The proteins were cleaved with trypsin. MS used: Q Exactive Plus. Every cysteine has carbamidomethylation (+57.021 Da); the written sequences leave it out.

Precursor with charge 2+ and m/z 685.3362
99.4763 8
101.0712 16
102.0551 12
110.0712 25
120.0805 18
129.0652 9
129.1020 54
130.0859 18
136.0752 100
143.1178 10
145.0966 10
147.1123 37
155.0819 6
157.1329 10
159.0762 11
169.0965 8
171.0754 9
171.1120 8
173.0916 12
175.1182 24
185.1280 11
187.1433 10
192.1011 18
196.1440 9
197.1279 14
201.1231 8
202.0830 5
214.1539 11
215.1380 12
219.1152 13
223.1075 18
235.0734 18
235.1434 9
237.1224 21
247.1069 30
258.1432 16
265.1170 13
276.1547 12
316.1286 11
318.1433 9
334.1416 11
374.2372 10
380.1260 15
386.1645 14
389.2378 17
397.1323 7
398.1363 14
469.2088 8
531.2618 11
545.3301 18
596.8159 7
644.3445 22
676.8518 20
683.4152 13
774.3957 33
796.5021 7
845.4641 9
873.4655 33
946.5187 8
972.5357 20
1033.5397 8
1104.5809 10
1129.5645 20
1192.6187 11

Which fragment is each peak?
147.1123 [y1], 276.1547 [y2], 389.2378 [y3], 545.3301 [y5], 774.3957 [y7], 873.4655 [y8], 972.5357 [y9], 398.1363 [b3], 129.1020 [y1-H2O], 130.0859 [y1-NH3], 258.1432 [y2-H2O], 334.1416 [b3-CH4SO], 380.1260 [b3-H2O], 223.1075 [a2], 386.1645 [int. VNDG], 102.0551 [Imm-E], 136.0752 [Imm-Y]

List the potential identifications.
YSM[Oxidation]VVNDGVIEK (0.99)

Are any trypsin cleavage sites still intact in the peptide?
It has none.

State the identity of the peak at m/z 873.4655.
The peak at m/z 873.4655 belongs to y8, i.e. the last 8 residues (VNDGVIEK), charge 1+.